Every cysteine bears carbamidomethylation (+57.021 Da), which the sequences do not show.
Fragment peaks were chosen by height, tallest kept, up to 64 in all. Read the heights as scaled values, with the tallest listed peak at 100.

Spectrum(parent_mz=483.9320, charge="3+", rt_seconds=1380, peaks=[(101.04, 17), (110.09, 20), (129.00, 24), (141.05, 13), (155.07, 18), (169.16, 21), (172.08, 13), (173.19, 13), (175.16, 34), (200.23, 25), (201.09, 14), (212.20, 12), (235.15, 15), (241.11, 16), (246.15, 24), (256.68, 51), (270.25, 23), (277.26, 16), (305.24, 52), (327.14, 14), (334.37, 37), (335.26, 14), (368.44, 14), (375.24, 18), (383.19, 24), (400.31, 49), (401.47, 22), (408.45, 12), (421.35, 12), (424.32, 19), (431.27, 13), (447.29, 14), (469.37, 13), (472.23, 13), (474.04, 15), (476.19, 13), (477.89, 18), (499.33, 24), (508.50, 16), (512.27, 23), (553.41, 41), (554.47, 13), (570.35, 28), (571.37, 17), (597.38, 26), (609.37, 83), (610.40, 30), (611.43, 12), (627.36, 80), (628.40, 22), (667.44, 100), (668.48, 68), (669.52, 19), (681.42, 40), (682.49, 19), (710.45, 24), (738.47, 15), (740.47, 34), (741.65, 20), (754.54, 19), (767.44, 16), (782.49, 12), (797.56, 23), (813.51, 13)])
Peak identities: 175.16 y1 | 246.15 y2 | 375.24 y3 | 512.27 y4 | 256.68 y4^2 | 609.37 y5 | 710.45 y6 | 270.25 b2 | 627.36 b5 | 740.47 b6 | 421.35 b7^2 | 110.09 Imm-H | 628.40 b5 13C | 741.65 b6 13C
Potential peptides:
1. IRDLEITPHEAR	0.99
Chemical formula: C62H104N20O20
Error: +0.4 ppm
Matched intensity: 29%
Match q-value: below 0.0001
Taxon: Toxoplasma gondii
Observed mass: 1448.774 Da
Order not shown by the fragments: I1-R2, D3-E5

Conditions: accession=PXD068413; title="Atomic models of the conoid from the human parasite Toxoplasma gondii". Derived from Toxoplasma gondii. The peptides result from digestion with trypsin. The peptides were measured on Orbitrap Eclipse. Low-resolution MS/MS; allow 0.5 m/z on fragment masses.